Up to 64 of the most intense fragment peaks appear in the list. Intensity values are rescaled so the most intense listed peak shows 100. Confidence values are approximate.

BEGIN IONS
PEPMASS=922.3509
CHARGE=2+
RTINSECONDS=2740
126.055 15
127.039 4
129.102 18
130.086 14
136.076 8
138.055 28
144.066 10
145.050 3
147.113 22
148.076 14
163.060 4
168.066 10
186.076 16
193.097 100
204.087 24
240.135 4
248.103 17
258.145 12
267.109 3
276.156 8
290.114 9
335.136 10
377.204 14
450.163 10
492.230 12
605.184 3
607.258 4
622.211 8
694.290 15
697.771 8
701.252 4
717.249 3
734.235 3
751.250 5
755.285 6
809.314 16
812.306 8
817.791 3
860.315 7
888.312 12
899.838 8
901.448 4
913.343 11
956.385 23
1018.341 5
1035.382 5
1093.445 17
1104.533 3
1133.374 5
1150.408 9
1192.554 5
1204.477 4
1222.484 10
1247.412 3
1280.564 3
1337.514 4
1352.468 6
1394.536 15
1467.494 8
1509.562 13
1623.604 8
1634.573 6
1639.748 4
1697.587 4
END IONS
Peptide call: (cam)-YNDGDEHFDSDDTEK, probability 75%
Measured neutral mass: 1842.687 Da
Interpreted peaks: y1-H2O (129.102), y1-NH3 (130.086), Y immonium (136.076), y1 (147.113), a1 (193.097), y2-H2O (258.145), internal EH (267.109), y2 (276.156), b2 (335.136), y3 (377.204), b3 (450.163), y4 (492.230), b5-NH3 (605.184), y5 (607.258), b5 (622.211), y6 (694.290), y12++ (697.771), b6 (751.250), y13++ (755.285), y7 (809.314), y14++ (812.306), a7 (860.315), b7 (888.312), p-H2O++ (913.343), y8 (956.385), b8 (1035.382), y9 (1093.445), b9-NH3 (1133.374), b9 (1150.408), y10-H2O (1204.477), y10 (1222.484), y11 (1337.514), b11 (1352.468), y12 (1394.536), b12 (1467.494), y13 (1509.562), y14 (1623.604), b14 (1697.587)

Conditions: Sample from Bombyx mori. Conditions of this sample: extract: HILIC glycopeptide enrichment, trypsin in-solution digest. The enzyme used for digestion was trypsin. Precursors were fragmented using HCD; instrument: Q Exactive HF.